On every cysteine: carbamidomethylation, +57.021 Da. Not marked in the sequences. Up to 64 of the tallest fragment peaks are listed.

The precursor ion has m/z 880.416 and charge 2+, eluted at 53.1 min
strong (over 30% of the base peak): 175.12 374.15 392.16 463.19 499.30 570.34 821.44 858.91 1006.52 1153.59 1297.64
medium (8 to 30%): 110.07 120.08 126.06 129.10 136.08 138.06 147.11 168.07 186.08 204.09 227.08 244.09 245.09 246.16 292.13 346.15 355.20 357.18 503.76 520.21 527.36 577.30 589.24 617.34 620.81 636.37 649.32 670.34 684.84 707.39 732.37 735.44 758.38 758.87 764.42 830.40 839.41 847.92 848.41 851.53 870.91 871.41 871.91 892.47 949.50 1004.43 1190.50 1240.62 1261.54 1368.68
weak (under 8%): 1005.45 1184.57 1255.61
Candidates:
  (+43.01)-GGSFAGSFGGAGGHAPGVAR (almost certain)
Chemical formula: C75H110N26O24
Bonds covered: 16 of 19
Protein: Heterogeneous nuclear ribonucleoprotein M (HNRNPM, P52272)
Location: 631-650
Protein's organism: Homo sapiens
Order not fixed by the main ion series: G2-S3, P16-V18
Fragment assignments:
  175.12 y(1)
  246.16 y(2)
  499.30 y(5)
  570.34 y(6)
  707.39 y(7)
  764.42 y(8)
  821.44 y(9)
  892.47 y(10)
  949.50 y(11)
  1006.52 y(12)
  503.76 y(12)++
  1153.59 y(13)
  577.30 y(13)++
  1240.62 y(14)
  620.81 y(14)++
  1297.64 y(15)
  649.32 y(15)++
  1368.68 y(16)
  684.84 y(16)++
  758.38 y(17)++
  830.40 y(19)++
  245.09 b(3)
  392.16 b(4)
  463.19 b(5)
  520.21 b(6)
  1190.50 b(14)
  1261.54 b(15)
  227.08 b(3)-H2O
  374.15 b(4)-H2O
  589.24 b(7)-H2O
  871.41 p-H2O++
  871.91 p-NH3++
  292.13 internal-GSF
  110.07 H immonium
  120.08 F immonium
  758.87 y(17)++ isotope

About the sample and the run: Species sampled: Homo sapiens. Sample details: material: bladder tissue; method: LC-MS/MS, Q Exactive HF. MS2 fragmentation method: HCD.